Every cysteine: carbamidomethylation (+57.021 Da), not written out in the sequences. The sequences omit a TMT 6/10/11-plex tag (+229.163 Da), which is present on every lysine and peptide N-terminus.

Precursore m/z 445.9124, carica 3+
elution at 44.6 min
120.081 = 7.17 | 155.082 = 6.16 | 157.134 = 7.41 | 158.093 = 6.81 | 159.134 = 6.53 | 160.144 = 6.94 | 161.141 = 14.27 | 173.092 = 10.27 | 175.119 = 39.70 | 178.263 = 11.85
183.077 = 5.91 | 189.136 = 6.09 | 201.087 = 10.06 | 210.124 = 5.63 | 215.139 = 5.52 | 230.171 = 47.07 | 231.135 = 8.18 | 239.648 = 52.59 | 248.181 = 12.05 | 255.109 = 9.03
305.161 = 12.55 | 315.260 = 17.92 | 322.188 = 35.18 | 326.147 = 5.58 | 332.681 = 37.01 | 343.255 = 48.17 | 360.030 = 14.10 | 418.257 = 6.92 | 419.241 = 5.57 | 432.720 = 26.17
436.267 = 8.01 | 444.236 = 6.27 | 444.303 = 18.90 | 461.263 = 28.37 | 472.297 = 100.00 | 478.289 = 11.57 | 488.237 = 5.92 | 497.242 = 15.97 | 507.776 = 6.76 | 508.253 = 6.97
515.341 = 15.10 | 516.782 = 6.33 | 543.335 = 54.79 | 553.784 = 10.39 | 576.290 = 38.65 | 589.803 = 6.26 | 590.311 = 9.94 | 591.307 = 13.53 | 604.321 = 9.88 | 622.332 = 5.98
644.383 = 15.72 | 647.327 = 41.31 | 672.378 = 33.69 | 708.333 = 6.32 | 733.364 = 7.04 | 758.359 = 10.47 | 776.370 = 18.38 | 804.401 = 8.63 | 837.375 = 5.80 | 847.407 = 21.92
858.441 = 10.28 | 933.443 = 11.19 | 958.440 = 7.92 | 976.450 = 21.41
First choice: LEAEADRFR
Confidence: firm, 99%
Formula: C55[13C]4H95N16[15N]O18; Calculated mass: 1334.7146 Da; Precursor error: +0.6 ppm; Matched intensity: 76%; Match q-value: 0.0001; Residues whose order the peaks leave open: A5-D6
Identified fragments: b2+ (472.297); b3+ (543.335); y3++ (239.648); b1+ (343.255); tag ion (230.171); y5-NH3+ (647.327); y1+ (175.119); y4-NH3+ (576.290); y5++ (332.681); y2+ (322.188); b4+ (672.378); y3-NH3+ (461.263); y7++ (432.720); y7-NH3+ (847.407); y8-NH3+ (976.450); a2+ (444.303); y6-NH3+ (776.370); a1+ (315.260); y8++ (497.242); a4+ (644.383); a3+ (515.341); y2-NH3+ (305.161); y3+ (478.289); b6+ (858.441); internal EA-CO (173.092); internal EA (201.087); y3-NH3++ (231.135); F immonium (120.081); y1-NH3+ (158.093); b7++ (507.776); y8-H2O++ (488.237); internal EA-H2O (183.077)

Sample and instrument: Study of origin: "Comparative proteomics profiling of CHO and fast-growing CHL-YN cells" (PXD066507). Organism of origin: Cricetulus griseus. Conditions of this sample: tmt channels: CHO-K1-IgG cells, CHL-YN-IgG cells, lung tissue (triplicates); fraction: 24. The protein sample was treated with trypsin for digestion. Fragmentation by HCD; spectra measured on Orbitrap Fusion Lumos.